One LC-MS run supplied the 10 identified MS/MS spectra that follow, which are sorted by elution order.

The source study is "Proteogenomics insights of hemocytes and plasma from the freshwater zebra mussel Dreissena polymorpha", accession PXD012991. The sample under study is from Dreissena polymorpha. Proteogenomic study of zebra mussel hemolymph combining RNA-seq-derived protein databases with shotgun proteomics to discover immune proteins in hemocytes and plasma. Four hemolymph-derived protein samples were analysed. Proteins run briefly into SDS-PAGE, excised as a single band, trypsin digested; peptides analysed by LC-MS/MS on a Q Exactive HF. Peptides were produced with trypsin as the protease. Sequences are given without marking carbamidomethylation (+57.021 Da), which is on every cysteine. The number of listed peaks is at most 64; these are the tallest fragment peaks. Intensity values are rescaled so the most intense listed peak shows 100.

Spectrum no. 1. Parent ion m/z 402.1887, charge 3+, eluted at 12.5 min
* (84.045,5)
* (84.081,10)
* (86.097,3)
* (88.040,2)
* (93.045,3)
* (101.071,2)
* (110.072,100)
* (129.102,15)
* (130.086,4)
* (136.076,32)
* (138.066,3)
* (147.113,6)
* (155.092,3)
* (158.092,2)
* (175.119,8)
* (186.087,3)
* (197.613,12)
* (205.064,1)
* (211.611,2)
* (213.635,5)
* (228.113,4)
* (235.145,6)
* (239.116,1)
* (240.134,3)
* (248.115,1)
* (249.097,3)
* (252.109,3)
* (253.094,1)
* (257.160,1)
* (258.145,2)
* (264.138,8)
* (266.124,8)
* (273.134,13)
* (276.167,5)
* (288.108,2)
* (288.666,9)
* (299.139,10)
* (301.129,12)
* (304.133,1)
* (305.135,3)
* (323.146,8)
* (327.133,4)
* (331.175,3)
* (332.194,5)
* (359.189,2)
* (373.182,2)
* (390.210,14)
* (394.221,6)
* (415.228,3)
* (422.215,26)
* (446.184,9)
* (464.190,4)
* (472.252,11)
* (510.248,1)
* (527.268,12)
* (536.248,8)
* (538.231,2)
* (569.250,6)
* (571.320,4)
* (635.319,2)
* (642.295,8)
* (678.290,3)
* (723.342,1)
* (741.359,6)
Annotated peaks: 110.072 (imm. H) | 136.076 (imm. Y) | 390.210 (y3) | 273.134 (a2) | 301.129 (b2) | 527.268 (y4) | 299.139 (int YY-CO) | 446.184 (b3-H2O) | 264.138 (y4^2) | 175.119 (y1) | 642.295 (y5) | 741.359 (y6) | 276.167 (y2) | 327.133 (int YY) | 464.190 (b3) | 678.290 (b5) | 252.109 (int HN) | 88.040 (imm. D) | 158.092 (y1-NH3) | 373.182 (y3-NH3) | 253.094 (int DH)
Proposed sequence: HYYVDHNTR, secure, 99%
Explained intensity: 55% | Protein's organism: Dreissena polymorpha | Neutral mass: 1203.544 Da | Stretches of unproven order: H1-Y2

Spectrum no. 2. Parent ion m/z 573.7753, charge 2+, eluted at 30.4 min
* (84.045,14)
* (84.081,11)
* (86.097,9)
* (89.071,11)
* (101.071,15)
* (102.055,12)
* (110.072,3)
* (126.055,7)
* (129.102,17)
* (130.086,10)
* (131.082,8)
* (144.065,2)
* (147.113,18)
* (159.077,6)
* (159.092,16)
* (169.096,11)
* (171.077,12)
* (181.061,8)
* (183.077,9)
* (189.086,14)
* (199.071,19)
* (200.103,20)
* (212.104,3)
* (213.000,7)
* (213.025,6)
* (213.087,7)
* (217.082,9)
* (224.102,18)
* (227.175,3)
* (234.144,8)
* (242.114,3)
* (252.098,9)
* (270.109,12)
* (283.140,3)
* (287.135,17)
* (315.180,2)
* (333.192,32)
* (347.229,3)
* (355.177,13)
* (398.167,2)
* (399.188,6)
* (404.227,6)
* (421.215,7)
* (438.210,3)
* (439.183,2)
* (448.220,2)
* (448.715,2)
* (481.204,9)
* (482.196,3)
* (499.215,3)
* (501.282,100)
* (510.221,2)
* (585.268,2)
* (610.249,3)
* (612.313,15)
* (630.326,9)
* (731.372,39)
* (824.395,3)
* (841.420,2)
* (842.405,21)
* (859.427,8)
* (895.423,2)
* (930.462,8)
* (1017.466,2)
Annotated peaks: 501.282 (y4) | 731.372 (y6) | 333.192 (y2) | 842.405 (y7-NH3) | 200.103 (int AQ) | 199.071 (b2-H2O) | 147.113 (y1) | 287.135 (int SAQ) | 129.102 (y1-H2O) | 159.092 (imm. W) | 101.071 (imm. Q) | 612.313 (y5-H2O) | 84.045 (imm. E-H2O) | 189.086 (a2) | 355.177 (int PAW) | 270.109 (b3-H2O) | 102.055 (a1) | 84.081 (imm. K-NH3) | 169.096 (int PA) | 130.086 (y1-NH3) | 217.082 (b2) | 630.326 (y5) | 131.082 (int SA-CO) | 859.427 (y7) | 930.462 (y8) | 421.215 (y7-H2O^2) | 404.227 (y3) | 399.188 (int TEPA) | 159.077 (int SA) | 499.215 (b5-H2O) | 841.420 (y7-H2O) | 315.180 (y2-H2O) | 398.167 (b4-H2O)
Proposed sequence: ESAQTEPAWK, secure, 99%
Explained intensity: 75% | Protein's organism: Dreissena polymorpha | Neutral mass: 1145.536 Da | Stretches of unproven order: E1-S2

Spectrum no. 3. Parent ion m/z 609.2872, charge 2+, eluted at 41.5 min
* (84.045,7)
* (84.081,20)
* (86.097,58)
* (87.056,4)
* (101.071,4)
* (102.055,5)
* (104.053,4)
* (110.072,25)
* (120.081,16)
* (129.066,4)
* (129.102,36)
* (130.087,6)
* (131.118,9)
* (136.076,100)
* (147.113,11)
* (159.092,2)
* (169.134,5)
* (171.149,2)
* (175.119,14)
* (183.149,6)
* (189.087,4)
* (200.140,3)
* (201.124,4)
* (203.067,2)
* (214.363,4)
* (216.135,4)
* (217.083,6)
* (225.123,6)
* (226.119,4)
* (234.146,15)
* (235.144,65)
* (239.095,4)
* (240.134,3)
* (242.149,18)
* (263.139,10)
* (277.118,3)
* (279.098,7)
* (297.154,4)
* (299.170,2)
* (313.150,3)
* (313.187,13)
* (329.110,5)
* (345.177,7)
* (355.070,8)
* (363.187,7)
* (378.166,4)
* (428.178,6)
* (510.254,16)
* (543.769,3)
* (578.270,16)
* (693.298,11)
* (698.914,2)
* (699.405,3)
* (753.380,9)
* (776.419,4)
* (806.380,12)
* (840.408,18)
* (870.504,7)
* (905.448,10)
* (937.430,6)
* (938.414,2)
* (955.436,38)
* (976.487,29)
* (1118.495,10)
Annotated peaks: 136.076 (imm. Y) | 235.144 (a2) | 955.436 (y9) | 129.102 (y1-H2O) | 84.081 (imm. K-NH3) | 840.408 (y8) | 510.254 (y4) | 120.081 (imm. F) | 234.146 (y2) | 147.113 (y1) | 1118.495 (y10) | 263.139 (b2) | 753.380 (y7) | 363.187 (y3) | 84.045 (imm. E-H2O) | 345.177 (y3-H2O) | 279.098 (int YD) | 217.083 (int ES) | 130.087 (y1-NH3) | 937.430 (y9-H2O) | 102.055 (imm. E) | 216.135 (y2-H2O) | 189.087 (int ES-CO) | 378.166 (b3) | 277.118 (int FE) | 938.414 (y9-NH3) | 203.067 (int DS)
Proposed sequence: VYDSGSVFESK, secure, 99%
Explained intensity: 57% | Neutral mass: 1216.560 Da | Stretches of unproven order: G5-V7

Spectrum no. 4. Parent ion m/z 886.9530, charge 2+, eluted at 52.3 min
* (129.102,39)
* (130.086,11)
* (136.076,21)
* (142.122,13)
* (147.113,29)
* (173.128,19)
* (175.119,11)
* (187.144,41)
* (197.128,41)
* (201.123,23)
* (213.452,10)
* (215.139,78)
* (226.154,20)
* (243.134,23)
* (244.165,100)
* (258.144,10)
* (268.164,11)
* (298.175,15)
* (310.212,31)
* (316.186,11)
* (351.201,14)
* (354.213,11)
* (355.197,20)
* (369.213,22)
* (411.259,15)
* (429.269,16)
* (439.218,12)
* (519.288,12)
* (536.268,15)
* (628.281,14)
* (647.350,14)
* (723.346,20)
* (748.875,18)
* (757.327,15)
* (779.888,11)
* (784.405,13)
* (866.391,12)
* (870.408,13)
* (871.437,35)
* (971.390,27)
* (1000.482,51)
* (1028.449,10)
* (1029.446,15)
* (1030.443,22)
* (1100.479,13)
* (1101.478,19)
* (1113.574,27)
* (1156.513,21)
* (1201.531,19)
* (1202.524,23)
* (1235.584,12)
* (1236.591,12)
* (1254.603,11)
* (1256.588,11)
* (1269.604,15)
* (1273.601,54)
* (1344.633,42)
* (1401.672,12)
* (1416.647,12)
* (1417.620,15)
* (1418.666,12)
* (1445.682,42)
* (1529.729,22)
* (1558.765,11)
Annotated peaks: 244.165 (y2) | 215.139 (b2) | 1273.601 (y10) | 1000.482 (y8) | 1445.682 (y12) | 1344.633 (y11) | 187.144 (a2) | 197.128 (b2-H2O) | 129.102 (y1-H2O) | 871.437 (y7) | 310.212 (b3-H2O) | 147.113 (y1) | 1113.574 (y9) | 243.134 (int IE) | 1529.729 (b13) | 226.154 (y2-H2O) | 355.197 (y3-NH3) | 723.346 (y12^2) | 429.269 (b4) | 411.259 (b4-H2O) | 298.175 (int TIT-H2O) | 647.350 (y5) | 784.405 (y6) | 519.288 (y4) | 1236.591 (b11-H2O) | 1401.672 (b12) | 1558.765 (y13) | 354.213 (y3-H2O) | 1254.603 (b11) | 316.186 (int TIT) | 779.888 (y13^2) | 130.086 (y1-NH3)
Proposed sequence: ITITACIESHQFQPK, secure, 99%
Explained intensity: 64% | Protein's organism: Dreissena polymorpha | Neutral mass: 1771.891 Da | Stretches of unproven order: I1-T2

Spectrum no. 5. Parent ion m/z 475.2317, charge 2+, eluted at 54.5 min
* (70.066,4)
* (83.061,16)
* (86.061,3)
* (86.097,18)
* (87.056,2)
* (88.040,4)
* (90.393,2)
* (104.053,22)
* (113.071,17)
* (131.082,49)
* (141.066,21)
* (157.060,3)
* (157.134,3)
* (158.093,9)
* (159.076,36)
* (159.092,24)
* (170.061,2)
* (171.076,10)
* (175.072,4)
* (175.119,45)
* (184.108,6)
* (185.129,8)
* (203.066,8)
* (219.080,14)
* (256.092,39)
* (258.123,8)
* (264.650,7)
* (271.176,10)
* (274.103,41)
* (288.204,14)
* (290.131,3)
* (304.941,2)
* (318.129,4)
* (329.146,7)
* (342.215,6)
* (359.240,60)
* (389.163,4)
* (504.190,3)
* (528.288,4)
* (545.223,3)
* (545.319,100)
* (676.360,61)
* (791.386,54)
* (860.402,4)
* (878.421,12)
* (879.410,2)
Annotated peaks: 545.319 (y4) | 676.360 (y5) | 359.240 (y3) | 791.386 (y6) | 131.082 (a2) | 175.119 (y1) | 274.103 (b3) | 256.092 (b3-H2O) | 159.076 (b2) | 159.092 (imm. W) | 104.053 (imm. M) | 141.066 (b2-H2O) | 86.097 (imm. L/I) | 288.204 (y2) | 878.421 (y7) | 271.176 (y2-NH3) | 158.093 (y1-NH3) | 258.123 (int WA) | 185.129 (int AL) | 203.066 (int SD) | 264.650 (y4-NH3^2) | 342.215 (y3-NH3) | 860.402 (y7-H2O) | 175.072 (int SD-CO) | 318.129 (int MW) | 88.040 (imm. D) | 528.288 (y4-NH3) | 389.163 (int MWA) | 290.131 (int MW-CO) | 504.190 (int DMWA) | 157.134 (int AL-CO)
Proposed sequence: ASDMWALR, secure, 99%
Explained intensity: 88% | Protein's organism: Dreissena polymorpha | Neutral mass: 948.449 Da | Stretches of unproven order: none

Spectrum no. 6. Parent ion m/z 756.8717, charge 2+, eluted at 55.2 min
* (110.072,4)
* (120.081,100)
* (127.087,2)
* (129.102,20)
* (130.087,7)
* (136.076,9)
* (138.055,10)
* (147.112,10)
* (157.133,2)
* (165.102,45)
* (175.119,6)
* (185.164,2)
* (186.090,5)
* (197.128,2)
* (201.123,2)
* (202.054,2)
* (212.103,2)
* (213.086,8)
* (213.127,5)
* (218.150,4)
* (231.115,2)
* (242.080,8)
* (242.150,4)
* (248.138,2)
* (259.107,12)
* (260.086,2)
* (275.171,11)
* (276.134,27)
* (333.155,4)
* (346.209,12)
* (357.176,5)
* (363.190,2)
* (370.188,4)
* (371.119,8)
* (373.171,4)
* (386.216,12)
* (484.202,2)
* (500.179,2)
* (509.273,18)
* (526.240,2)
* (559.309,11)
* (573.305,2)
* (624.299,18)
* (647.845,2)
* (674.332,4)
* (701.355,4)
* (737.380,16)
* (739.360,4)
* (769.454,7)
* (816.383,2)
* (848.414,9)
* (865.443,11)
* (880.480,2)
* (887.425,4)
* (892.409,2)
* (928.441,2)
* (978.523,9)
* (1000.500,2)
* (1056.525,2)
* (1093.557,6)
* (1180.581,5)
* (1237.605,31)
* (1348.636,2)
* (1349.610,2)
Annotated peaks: 120.081 (imm. F) | 1237.605 (y12) | 276.134 (b2) | 129.102 (y1-H2O) | 624.299 (y6) | 509.273 (y5) | 737.380 (y7) | 259.107 (b2-NH3) | 346.209 (y4) | 275.171 (y3) | 865.443 (y8) | 147.112 (y1) | 136.076 (imm. Y) | 848.414 (y8-NH3) | 978.523 (y9) | 130.087 (y1-NH3) | 1093.557 (y10) | 357.176 (int DLQ) | 1180.581 (y11) | 333.155 (b3) | 242.150 (int LQ) | 674.332 (y13-H2O^2) | 218.150 (y2) | 373.171 (int GSDL) | 201.123 (y2-NH3) | 1348.636 (b13-H2O) | 260.086 (int GSD) | 1349.610 (b13-NH3) | 248.138 (a2)
Proposed sequence: FQGSDLQIDYAGAK, secure, 99%
Explained intensity: 67% | Protein's organism: Dreissena polymorpha | Neutral mass: 1511.729 Da | Stretches of unproven order: F1-Q2

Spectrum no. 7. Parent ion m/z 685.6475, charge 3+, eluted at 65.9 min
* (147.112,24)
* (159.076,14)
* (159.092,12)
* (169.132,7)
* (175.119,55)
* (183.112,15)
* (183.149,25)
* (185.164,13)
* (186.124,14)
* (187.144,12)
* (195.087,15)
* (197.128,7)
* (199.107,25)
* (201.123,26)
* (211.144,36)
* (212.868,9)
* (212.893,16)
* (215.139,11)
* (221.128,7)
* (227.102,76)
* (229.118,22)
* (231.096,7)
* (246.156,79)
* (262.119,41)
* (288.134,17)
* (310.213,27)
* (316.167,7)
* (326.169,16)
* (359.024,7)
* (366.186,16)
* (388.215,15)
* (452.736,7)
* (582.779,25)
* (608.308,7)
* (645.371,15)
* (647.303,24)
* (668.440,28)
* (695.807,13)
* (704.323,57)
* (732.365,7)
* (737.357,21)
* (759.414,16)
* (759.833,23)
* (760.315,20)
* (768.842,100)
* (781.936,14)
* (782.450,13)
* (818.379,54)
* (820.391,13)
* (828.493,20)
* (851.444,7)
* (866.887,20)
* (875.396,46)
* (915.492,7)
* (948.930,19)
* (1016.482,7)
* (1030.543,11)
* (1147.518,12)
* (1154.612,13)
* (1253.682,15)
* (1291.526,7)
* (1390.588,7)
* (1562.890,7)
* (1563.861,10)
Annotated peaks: 768.842 (y12^2) | 246.156 (y2) | 704.323 (y11^2) | 175.119 (y1) | 818.379 (y13^2) | 875.396 (y14^2) | 262.119 (int FN) | 201.123 (int VE-CO) | 582.779 (y9^2) | 647.303 (y10^2) | 759.833 (y12-H2O^2) | 229.118 (int VE) | 866.887 (y14-NH3^2) | 948.930 (y15^2) | 288.134 (b3-H2O) | 388.215 (y6^2) | 159.076 (b2) | 695.807 (y11-NH3^2) | 1147.518 (y9-NH3) | 1016.482 (y8-NH3) | 452.736 (y7^2)
Proposed sequence: GTFNVENEMEEMRIEAR, secure, 99%
Explained intensity: 51% | Protein's organism: Dreissena polymorpha | Neutral mass: 2053.921 Da | Stretches of unproven order: G1-T2, M9-E10, M12-E15

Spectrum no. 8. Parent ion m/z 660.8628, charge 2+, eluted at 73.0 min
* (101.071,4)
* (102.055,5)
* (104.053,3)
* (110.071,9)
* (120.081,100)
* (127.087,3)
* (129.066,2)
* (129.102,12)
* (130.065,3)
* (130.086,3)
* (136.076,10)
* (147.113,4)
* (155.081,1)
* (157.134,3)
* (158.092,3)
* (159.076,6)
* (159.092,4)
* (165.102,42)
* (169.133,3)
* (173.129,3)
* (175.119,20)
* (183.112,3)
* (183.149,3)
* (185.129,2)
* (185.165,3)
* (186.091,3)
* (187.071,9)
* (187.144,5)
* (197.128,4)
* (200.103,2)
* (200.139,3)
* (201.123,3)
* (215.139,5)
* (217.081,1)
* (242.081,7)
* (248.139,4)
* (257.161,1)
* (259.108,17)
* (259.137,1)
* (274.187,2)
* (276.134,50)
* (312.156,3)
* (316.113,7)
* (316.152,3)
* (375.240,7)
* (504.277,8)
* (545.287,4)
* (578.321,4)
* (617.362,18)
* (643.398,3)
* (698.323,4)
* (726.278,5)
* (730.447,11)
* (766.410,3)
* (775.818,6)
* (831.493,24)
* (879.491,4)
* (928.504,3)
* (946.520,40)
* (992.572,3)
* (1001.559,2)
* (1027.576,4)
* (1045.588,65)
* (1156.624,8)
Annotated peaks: 120.081 (imm. F) | 1045.588 (y9) | 276.134 (b2) | 946.520 (y8) | 831.493 (y7) | 175.119 (y1) | 617.362 (y5) | 259.108 (b2-NH3) | 730.447 (y6) | 1156.624 (y10-NH3) | 504.277 (y4) | 187.144 (int TI-CO) | 215.139 (int TI) | 102.055 (imm. E) | 1027.576 (y9-H2O) | 197.128 (int TI-H2O) | 101.071 (imm. Q) | 248.139 (a2) | 578.321 (y10-H2O^2) | 201.123 (int TV) | 158.092 (y1-NH3) | 928.504 (y8-H2O) | 316.152 (int VDT) | 173.129 (int TV-CO) | 183.112 (int TV-H2O) | 274.187 (y2) | 257.161 (y2-NH3) | 217.081 (int DT)
Proposed sequence: FQVDTIIETVR, secure, 99%
Explained intensity: 69% | Protein's organism: Dreissena polymorpha | Neutral mass: 1319.711 Da | Stretches of unproven order: F1-Q2, E8-T9

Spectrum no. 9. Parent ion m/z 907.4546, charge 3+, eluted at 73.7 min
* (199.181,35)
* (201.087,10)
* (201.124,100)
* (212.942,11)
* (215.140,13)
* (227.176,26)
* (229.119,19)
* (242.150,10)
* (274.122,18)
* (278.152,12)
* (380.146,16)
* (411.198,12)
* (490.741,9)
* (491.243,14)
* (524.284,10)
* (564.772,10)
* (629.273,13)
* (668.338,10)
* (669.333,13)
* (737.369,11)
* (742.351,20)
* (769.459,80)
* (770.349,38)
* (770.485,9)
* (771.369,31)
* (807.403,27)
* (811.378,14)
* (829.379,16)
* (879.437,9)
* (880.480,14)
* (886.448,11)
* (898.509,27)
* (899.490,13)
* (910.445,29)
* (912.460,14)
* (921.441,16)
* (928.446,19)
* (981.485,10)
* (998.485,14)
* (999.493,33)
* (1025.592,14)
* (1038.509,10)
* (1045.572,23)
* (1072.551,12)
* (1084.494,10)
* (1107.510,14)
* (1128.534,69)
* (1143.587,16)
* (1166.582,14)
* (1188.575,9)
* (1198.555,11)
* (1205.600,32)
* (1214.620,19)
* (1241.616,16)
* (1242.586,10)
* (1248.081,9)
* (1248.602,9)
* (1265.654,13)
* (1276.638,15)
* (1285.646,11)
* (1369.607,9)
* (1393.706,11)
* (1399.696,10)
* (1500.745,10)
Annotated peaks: 199.181 (a2) | 227.176 (b2) | 1166.582 (y10) | 1265.654 (y11) | 1393.706 (y12) | 668.338 (y6)
Proposed sequence: LIVDLTSSNCSHQVQQELSSTFAR, probable, 90%
Explained intensity: 9% | Protein's organism: Dreissena polymorpha | Neutral mass: 2719.342 Da | Stretches of unproven order: V3-H12, Q15-L18, S19-R24
Probably mixed in: AYHEQLSVAEITTACFEPANQLVK (3+), giving 629.273 (b5) | 742.351 (b6) | 769.459 (y7) | 829.379 (b7) | 999.493 (b9) | 1045.572 (y9) | 1128.534 (b10) | 1205.600 (y10) | 1241.616 (b11) | 1276.638 (y11)

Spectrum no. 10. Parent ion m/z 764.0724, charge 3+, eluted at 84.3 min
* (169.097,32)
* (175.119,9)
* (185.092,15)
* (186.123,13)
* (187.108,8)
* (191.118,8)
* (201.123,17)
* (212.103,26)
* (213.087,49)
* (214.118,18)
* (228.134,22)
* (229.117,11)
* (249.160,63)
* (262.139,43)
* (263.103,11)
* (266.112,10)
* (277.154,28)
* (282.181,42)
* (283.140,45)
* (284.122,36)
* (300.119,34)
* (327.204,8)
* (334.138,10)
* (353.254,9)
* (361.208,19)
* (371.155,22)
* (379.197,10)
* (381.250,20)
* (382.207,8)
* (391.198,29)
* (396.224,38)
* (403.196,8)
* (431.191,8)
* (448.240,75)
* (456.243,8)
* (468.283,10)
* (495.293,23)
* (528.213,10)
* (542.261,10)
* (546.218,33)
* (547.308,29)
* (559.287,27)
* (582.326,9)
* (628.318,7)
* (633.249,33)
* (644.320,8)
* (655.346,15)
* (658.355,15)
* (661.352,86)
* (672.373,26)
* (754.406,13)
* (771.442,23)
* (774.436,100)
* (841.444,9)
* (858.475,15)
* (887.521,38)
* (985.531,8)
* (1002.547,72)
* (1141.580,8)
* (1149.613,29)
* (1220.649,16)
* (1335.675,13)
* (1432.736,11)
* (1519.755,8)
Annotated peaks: 774.436 (y7) | 661.352 (y6) | 448.240 (y4) | 1002.547 (y9) | 249.160 (a2) | 213.087 (int PD) | 283.140 (int NPA) | 262.139 (y2) | 282.181 (int PAI) | 887.521 (y8) | 396.224 (int INPA) | 284.122 (int PDA) | 300.119 (int SPD) | 546.218 (int PDAFD) | 169.097 (int PA) | 391.198 (b3) | 1149.613 (y10) | 547.308 (y5) | 277.154 (b2) | 559.287 (b5) | 672.373 (b6) | 212.103 (int NP) | 771.442 (b7) | 371.155 (int SPDA) | 228.134 (int IN) | 381.250 (int PAIV) | 361.208 (y3) | 214.118 (int NV) | 201.123 (int DI-CO) | 1220.649 (y11) | 185.092 (int SP) | 858.475 (b8) | 655.346 (b6-NH3) | 754.406 (b7-NH3) | 1335.675 (y12) | 186.123 (int NV-CO) | 229.117 (int DI) | 1432.736 (y13) | 263.103 (int FD) | 334.138 (int DAF) | 542.261 (b5-NH3) | 468.283 (int PAIVS) | 841.444 (b8-NH3) | 327.204 (int INV) | 456.243 (int DIIN) | 644.320 (y6-NH3) | 1519.755 (y14) | 431.191 (int PDAF) | 187.108 (int VS) | 1141.580 (b11)
Proposed sequence: YINPAIVSPDAFDIINVSVDK, secure, 99%
Explained intensity: 89% | Protein's organism: Dreissena polymorpha | Neutral mass: 2289.195 Da | Stretches of unproven order: Y1-I2, P4-A5, D20-K21